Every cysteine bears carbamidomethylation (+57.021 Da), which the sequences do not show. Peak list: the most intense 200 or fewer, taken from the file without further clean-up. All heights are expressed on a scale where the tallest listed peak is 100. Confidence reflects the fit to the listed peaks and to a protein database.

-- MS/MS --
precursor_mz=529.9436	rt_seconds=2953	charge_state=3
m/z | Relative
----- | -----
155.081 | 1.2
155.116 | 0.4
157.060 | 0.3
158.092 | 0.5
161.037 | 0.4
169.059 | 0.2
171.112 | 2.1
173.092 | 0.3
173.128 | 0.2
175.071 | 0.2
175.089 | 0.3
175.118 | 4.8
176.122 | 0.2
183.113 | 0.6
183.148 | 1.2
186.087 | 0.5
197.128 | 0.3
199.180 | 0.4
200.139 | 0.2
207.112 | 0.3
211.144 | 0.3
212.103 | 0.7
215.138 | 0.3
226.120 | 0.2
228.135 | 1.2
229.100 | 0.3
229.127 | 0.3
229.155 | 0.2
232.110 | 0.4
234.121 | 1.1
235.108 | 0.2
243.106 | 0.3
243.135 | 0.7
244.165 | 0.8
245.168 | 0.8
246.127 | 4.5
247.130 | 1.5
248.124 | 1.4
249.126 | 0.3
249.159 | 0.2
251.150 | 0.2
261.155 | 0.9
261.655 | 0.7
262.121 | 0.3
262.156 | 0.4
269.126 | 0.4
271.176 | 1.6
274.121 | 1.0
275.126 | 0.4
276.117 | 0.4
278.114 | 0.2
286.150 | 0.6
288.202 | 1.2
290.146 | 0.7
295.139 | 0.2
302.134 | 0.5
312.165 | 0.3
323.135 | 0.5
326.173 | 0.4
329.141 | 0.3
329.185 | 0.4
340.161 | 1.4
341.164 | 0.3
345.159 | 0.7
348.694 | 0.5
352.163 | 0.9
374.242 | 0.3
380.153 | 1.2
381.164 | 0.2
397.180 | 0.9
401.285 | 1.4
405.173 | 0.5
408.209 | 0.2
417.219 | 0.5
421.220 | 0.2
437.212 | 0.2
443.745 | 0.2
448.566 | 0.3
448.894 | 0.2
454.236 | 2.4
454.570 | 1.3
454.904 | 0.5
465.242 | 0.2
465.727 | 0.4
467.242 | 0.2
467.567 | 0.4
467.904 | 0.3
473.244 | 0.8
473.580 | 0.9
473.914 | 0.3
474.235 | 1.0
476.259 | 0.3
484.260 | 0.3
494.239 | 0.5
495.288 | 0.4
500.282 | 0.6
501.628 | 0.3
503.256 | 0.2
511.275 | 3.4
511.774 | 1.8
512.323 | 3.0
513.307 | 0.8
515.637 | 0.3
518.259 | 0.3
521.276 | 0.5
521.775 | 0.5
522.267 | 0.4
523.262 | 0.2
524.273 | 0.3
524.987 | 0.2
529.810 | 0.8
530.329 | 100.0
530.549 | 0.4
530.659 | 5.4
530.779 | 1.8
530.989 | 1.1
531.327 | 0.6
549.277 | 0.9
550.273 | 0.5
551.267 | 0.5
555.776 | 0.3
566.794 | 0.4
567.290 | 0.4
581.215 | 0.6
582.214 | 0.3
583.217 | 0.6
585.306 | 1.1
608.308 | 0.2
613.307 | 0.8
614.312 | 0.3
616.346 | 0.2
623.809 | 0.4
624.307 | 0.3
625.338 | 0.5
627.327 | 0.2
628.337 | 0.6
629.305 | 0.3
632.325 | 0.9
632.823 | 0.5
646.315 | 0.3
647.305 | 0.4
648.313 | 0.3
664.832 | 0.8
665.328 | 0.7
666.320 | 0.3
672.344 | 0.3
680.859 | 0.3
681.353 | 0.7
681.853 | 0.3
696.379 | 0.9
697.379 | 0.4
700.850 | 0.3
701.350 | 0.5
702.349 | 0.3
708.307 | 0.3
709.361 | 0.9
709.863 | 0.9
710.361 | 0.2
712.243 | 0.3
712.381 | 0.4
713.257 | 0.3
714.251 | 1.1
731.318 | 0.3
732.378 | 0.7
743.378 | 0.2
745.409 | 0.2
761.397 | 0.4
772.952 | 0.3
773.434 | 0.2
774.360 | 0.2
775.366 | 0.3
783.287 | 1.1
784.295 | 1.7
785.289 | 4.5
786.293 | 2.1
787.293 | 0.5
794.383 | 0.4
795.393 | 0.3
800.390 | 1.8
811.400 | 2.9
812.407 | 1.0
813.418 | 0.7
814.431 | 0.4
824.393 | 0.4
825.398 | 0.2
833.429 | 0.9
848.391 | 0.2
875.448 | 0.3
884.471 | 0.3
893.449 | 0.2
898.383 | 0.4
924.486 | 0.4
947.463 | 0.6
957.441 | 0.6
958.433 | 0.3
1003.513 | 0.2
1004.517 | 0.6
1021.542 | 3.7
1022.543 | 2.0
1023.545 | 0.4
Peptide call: GLGPGGQPIDANHLNK, 99%
Mods: none | Molecular formula: C68H110N22O22 | Theoretical neutral mass: 1586.8165 Da | Precursor mass error: -4.7 ppm | Share of listed intensity explained: 17% | Bonds covered: 10 of 15 | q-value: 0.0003 | Observed mass: 1586.809 Da | Order not fixed by the main ion series: G1-L2, G5-Q7, N12-H13, N15-K16
Identified fragments: 261.16 [y2 +NK], 374.24 [y3 +L], 625.34 [y5 +NH], 696.38 [y6 +A], 348.69 [y6²⁺], 811.40 [y7 +D], 924.49 [y8 +I], 1021.54 [y9 +P], 511.28 [y9²⁺], 632.33 [y12²⁺ +GGQ], 680.86 [y13²⁺ +P], 709.36 [y14²⁺ +G], 473.24 [y14³⁺], 171.11 [b2 +GL], 228.14 [b3 +G], 608.31 [y5-NH3], 794.38 [y7-NH3], 454.24 [y8-NH3²⁺], 1003.51 [y9-H2O], 1004.52 [y9-NH3], 566.79 [y10-NH3²⁺], 623.81 [y12-NH3²⁺], 672.34 [y13-NH3²⁺], 700.85 [y14-NH3²⁺], 421.22 [b6-H2O], 549.28 [b7-H2O], 647.31 [b8-NH3], 200.14 [a3], 524.27 [p-NH3³⁺], 212.10 [internal GPG], 243.11 [internal GGQ], 269.13 [internal GPGG], 326.17 [internal PID], 340.16 [internal PGGQ], 437.21 [internal PGGQP], 648.31 [internal PIDANH], 262.16 [y2 13C], 341.16 [internal PGGQ 13C], 473.58 [y14³⁺ 13C], 473.91 [y14³⁺ 13C2], 511.77 [y9²⁺ 13C], 624.31 [y12-NH3²⁺ 13C], 632.82 [y12²⁺ 13C], 697.38 [y6 13C], 709.86 [y14²⁺ 13C], 710.36 [y14²⁺ 13C2], 795.39 [y7-NH3 13C], 812.41 [y7 13C], 1022.54 [y9 13C], 1023.55 [y9 13C2]

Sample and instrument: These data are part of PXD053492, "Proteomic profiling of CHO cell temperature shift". Sample source (organism): Cricetulus griseus. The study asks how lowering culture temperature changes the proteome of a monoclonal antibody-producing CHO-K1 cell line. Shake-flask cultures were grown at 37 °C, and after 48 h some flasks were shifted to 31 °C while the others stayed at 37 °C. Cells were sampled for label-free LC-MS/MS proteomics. Sample details: strain: CHO-K1 (monoclonal antibody producing); material: cells; medium: SFM-II; treatment: 37 °C (no shift). The protein sample was treated with trypsin for digestion. Instrument: Orbitrap Eclipse; fragmentation: HCD.